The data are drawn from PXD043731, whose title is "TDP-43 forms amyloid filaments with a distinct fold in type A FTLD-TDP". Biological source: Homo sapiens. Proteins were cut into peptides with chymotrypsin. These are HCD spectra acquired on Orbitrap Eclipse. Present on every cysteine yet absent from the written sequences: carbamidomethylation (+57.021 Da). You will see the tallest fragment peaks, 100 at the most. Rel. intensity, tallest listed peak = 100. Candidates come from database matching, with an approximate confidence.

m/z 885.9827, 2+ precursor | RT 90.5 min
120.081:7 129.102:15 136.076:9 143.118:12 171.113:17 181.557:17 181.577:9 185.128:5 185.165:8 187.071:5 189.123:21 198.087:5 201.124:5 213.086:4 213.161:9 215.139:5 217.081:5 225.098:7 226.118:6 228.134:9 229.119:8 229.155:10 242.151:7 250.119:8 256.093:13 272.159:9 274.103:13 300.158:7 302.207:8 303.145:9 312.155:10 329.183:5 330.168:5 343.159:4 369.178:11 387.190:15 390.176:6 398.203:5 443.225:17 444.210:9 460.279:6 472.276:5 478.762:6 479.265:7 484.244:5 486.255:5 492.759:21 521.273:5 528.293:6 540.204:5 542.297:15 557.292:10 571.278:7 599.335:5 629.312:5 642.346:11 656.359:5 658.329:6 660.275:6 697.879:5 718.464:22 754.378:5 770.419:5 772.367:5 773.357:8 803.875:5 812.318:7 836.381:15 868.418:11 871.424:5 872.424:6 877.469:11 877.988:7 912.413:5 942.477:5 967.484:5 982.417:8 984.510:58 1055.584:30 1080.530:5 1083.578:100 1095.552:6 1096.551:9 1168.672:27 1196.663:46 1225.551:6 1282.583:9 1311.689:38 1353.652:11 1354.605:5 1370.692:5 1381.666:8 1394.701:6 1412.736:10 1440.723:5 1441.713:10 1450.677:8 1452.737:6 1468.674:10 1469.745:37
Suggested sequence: LVRGSEQDVVIDTGLGL (prob. 0.99)
PTMs: none; Bond coverage: 10 of 16; Source protein: Acyl-coenzyme A thioesterase MBLAC2 (MBLAC2, Q68D91); Observed mass: 1769.951 Da
Assignments:
ion	m/z
y2	189.12
y3	302.21
y5	460.28
b2	213.16
b7	770.42
b8++	443.23
b9	984.51
b9++	492.76
b10	1083.58
b10++	542.30
b11	1196.66
b12	1311.69
b13	1412.74
b14	1469.75
y2-H2O	171.11
y6-H2O	557.29
b8-NH3	868.42
b9-NH3	967.48
b9-NH3++	484.24
b14-NH3	1452.74
a2	185.17
a10	1055.58
a11	1168.67
p-NH3++	877.47
internal ID-CO	201.12
internal SE	217.08
internal GLG	228.13
internal ID	229.12
internal GSE-H2O	256.09
internal TGL	272.16
internal GSE	274.10
internal IDT-H2O	312.16
internal TGLG	329.18
internal IDT	330.17
internal QDV	343.16
internal IDTG	387.19